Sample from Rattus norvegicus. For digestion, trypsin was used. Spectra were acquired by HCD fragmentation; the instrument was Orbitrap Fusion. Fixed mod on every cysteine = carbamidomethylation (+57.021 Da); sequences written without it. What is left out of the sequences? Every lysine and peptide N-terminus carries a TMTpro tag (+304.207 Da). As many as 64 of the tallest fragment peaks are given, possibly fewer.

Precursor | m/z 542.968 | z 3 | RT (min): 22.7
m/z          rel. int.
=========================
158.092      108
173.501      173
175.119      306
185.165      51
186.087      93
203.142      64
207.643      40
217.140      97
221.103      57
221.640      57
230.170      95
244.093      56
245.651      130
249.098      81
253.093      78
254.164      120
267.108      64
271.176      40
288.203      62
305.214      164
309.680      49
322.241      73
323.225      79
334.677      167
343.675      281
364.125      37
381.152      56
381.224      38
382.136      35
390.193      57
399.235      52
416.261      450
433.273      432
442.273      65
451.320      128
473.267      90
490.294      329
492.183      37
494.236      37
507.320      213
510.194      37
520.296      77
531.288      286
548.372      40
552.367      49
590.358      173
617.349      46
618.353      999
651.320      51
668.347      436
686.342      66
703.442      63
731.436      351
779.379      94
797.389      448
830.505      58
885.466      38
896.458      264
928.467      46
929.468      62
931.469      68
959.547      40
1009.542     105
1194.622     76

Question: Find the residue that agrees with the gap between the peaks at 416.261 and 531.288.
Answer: Taking the difference yields 115.027, in agreement with aspartate (D), residue mass 115.027.

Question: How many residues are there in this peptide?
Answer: The peptide has 11 residues.

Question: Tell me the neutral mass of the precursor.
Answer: Neutral mass = 3 × (m/z − 1.00728) = 1625.882 Da.

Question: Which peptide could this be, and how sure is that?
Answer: QGQLVEHDQLR (0.99)

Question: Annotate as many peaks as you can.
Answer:
* 175.119 = y_1
* 288.203 = y_2
* 416.261 = y_3
* 531.288 = y_4
* 668.347 = y_5
* 334.677 = y_5++
* 797.389 = y_6
* 896.458 = y_7
* 1009.542 = y_8
* 1194.622 = y_10
* 433.273 = b_1
* 490.294 = b_2
* 618.353 = b_3
* 731.436 = b_4
* 830.505 = b_5
* 959.547 = b_6
* 158.092 = y_1-NH3
* 271.176 = y_2-NH3
* 399.235 = y_3-NH3
* 651.320 = y_5-NH3
* 779.379 = y_6-H2O
* 390.193 = y_6-H2O++
* 473.267 = b_2-NH3
* 590.358 = a_3
* 703.442 = a_4
* 186.087 = int(GQ)
* 244.093 = int(DQ)
* 249.098 = int(EH-H2O)
* 253.093 = int(HD)
* 267.108 = int(EH)
* 364.125 = int(EHD-H2O)
* 381.152 = int(HDQ)
* 382.136 = int(EHD)
* 494.236 = int(HDQL)
* 510.194 = int(EHDQ)
* 305.214 = cleaved tag

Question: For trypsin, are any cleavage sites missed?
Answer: It has none.